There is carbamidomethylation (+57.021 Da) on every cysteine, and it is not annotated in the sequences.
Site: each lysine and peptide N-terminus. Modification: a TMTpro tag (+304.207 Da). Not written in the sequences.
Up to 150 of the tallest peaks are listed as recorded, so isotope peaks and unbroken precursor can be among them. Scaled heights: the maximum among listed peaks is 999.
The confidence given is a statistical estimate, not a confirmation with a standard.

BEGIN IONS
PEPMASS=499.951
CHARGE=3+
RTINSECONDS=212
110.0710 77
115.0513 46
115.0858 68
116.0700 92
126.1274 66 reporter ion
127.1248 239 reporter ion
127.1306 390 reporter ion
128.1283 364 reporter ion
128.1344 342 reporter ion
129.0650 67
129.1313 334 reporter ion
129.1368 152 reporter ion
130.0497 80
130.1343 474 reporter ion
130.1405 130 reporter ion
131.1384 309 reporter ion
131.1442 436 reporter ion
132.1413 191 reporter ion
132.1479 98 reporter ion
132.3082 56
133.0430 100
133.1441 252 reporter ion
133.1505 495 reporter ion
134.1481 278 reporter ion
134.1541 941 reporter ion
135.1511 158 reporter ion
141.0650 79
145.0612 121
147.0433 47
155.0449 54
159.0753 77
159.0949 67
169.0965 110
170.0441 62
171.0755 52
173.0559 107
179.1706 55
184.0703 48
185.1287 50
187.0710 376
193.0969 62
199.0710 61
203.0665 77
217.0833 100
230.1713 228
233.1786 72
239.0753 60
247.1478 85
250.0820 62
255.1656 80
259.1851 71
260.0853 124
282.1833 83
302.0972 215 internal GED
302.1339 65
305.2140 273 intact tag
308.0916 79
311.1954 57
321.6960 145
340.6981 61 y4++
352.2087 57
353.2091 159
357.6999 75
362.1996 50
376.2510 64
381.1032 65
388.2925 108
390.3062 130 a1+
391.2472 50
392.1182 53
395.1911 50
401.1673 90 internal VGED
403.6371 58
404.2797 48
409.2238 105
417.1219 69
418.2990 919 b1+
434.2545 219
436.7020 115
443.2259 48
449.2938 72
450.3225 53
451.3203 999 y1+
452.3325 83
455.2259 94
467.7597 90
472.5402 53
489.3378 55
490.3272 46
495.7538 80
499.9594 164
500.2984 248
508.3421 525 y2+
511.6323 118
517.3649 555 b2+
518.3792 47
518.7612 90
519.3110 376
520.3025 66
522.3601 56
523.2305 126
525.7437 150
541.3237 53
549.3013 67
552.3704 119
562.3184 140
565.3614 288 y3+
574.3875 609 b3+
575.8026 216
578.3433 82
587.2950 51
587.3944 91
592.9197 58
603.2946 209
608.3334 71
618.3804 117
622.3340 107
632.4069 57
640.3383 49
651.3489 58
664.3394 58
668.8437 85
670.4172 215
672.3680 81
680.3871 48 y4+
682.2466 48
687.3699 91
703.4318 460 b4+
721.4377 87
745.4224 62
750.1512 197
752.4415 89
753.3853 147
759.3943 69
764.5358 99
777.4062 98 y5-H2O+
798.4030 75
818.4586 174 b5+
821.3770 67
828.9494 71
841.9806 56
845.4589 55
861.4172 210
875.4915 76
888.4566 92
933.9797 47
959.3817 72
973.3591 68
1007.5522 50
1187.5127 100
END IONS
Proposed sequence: IVGEDDGGK
Conf.: almost certain
Elemental formula: C52[13C]14H110N12[15N]4O22 | Intensity explained: 51% | Bonds covered: 8 of 8 | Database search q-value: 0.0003 | Protein match: Protein FAM221A (FAM221A, A4D161) | Residues: 23-31 | Residues whose order the peaks leave open: none

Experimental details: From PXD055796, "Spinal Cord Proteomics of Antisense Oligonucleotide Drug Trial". The sample originates from Homo sapiens. Sample details: run type: fraction series; material: spinal cord tissue; extract: high-pH reversed-phase peptide fraction; fraction: 62. Protease used: trypsin. Instrument: Orbitrap Astral; fragmentation: HCD.